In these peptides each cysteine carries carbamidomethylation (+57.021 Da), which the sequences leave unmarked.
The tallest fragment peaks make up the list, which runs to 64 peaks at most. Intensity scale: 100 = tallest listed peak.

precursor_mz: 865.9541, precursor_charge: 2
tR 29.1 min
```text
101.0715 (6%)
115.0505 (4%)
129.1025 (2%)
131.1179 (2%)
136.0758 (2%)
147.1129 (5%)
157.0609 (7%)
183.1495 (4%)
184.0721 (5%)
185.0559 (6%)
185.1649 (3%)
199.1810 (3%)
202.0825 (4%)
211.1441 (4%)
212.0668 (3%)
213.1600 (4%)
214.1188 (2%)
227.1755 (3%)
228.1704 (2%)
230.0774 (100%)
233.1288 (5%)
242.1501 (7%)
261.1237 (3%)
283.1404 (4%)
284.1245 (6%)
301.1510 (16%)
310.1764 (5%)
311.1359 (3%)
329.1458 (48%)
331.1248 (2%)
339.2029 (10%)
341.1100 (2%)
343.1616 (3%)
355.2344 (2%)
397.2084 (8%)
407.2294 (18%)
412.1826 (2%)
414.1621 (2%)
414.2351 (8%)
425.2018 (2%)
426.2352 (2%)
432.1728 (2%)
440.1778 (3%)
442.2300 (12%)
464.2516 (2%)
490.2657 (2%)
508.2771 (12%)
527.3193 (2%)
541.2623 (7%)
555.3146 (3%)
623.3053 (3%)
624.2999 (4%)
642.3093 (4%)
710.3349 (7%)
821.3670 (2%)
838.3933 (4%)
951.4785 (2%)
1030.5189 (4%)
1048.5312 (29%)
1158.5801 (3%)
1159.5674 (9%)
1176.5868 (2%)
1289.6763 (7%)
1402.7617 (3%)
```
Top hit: NN[+0.9840]VILQPLQSDTPYK
Confidence: likely
Next best: N[+0.9840]NVILQPLQSDTPYK - unlikely
From protein: Collagen alpha-1(XII) chain (COL12A1, A0A3Q2HPX3)
Position in protein: 2080-2094
Protein's organism: Equus caballus
Ion assignments (top candidate):
| m/z | ion |
|---|---|
| 101.07 | immonium Q |
| 129.10 | y1-H2O |
| 136.08 | immonium Y |
| 147.11 | y1 |
| 183.15 | internal PL-CO |
| 185.16 | internal VI-CO |
| 199.18 | internal IL-CO |
| 202.08 | a2 |
| 211.14 | internal PL |
| 212.07 | b2-H2O |
| 213.16 | internal VI |
| 227.18 | internal IL |
| 230.08 | b2 |
| 233.13 | internal PY-CO |
| 242.15 | internal LQ |
| 261.12 | internal PY |
| 301.15 | a3 |
| 310.18 | y2 |
| 311.14 | b3-H2O |
| 329.15 | b3 |
| 331.12 | internal QSD |
| 339.20 | internal LQP |
| 355.23 | internal ILQ |
| 407.23 | y3 |
| 414.24 | a4 |
| 425.20 | b4-NH3 |
| 426.24 | internal PLQS |
| 432.17 | internal QSDT |
| 442.23 | b4 |
| 490.27 | y4-H2O |
| 508.28 | y4 |
| 527.32 | a5 |
| 541.26 | internal PLQSD |
| 555.31 | b5 |
| 623.31 | y5 |
| 642.31 | internal PLQSDT |
| 710.33 | y6 |
| 821.37 | y7-NH3 |
| 838.39 | y7 |
| 951.48 | y8 |
| 1030.52 | y9-H2O |
| 1048.53 | y9 |
| 1158.58 | y10-H2O |
| 1159.57 | y10-NH3 |
| 1176.59 | y10 |
| 1289.68 | y11 |
| 1402.76 | y12 |

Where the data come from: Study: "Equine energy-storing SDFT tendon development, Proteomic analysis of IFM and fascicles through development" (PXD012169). The sample is from Equus caballus. Experimental condition: material: superficial digital flexor tendon fascicles; time: 0 days (not weight-bearing). The proteins underwent trypsin digestion. Acquisition was done on Q Exactive.